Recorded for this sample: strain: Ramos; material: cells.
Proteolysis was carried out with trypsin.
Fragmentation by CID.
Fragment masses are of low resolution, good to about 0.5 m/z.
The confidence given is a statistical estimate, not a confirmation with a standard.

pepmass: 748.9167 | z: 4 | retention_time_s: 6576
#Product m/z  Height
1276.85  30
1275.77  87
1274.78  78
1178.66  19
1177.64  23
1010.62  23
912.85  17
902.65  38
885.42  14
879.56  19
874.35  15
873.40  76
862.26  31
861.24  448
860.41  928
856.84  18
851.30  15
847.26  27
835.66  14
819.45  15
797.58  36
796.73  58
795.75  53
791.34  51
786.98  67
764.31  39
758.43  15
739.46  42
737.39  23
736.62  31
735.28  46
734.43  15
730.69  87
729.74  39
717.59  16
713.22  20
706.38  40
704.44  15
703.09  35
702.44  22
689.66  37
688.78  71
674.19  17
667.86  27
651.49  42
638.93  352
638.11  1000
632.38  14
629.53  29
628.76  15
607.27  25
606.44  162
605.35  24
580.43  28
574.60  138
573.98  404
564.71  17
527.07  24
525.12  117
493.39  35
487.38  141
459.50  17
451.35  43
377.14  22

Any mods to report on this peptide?
Yes (a TMTpro tag on the N-terminus).

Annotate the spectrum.
377.14 is y3 | 605.35 is y5 | 791.34 is y7 | 1177.64 is y11 | 1274.78 is y12 | 638.11 is y12++ | 702.44 is y13++ | 574.60 is b2 | 527.07 is b6++ | 795.75 is b11++ | 860.41 is b12++ | 573.98 is b12+++ | 606.44 is b13+++ | 1178.66 is y11 13C

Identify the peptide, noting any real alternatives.
#1 [TMTpro]-LRVEHLPLLTIEPPSDSSVDLSDR	99%

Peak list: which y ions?
y3, y5, y7, y11, y12 and y13.